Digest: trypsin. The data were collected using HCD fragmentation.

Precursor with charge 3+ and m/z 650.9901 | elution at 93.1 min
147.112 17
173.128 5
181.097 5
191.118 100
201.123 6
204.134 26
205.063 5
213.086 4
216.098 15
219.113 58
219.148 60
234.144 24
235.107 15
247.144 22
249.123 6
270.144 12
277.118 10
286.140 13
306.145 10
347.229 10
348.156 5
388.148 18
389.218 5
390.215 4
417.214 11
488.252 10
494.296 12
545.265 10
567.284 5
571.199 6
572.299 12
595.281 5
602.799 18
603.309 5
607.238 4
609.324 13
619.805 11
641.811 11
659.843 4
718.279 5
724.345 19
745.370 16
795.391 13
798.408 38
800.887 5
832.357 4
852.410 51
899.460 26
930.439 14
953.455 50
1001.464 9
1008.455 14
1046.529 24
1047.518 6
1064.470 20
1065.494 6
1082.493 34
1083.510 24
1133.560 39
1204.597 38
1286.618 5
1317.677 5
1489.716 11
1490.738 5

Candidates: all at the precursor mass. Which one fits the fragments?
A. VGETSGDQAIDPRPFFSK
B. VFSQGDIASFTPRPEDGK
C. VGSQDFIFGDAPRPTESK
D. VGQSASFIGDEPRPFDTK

B (VFSQGDIASFTPRPEDGK).

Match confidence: confident
Fragment matches: 147.11: y1, 204.13: y2, 219.15: a2, 247.14: b2, 286.14: int. GDI, 306.15: int. ASF, 388.15: int. SQGD, 545.27: y5, 567.28: y10++, 595.28: int. PRPED, 602.80: y11++, 745.37: y14++, 798.41: y7, 800.89: y15-NH3++, 899.46: y8, 1046.53: y9, 1133.56: y10, 1204.60: y11, 1317.68: y12, 1489.72: y14